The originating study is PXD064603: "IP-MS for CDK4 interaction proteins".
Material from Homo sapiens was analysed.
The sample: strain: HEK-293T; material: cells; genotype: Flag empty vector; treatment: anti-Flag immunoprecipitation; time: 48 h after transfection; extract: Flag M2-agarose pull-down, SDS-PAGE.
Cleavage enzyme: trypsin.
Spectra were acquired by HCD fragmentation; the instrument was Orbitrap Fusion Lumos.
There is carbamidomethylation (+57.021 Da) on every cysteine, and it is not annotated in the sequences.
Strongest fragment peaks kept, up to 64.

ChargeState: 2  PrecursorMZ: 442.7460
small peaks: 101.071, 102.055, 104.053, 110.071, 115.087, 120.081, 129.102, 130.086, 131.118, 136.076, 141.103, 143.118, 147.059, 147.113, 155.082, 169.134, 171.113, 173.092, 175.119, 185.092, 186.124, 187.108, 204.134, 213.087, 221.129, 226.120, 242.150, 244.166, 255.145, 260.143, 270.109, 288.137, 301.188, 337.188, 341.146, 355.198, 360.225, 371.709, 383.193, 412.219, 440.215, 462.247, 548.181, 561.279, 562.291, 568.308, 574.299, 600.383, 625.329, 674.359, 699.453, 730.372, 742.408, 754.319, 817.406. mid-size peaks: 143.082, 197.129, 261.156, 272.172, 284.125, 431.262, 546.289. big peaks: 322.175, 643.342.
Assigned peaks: none
ID: none found
Neutral mass: 883.477 Da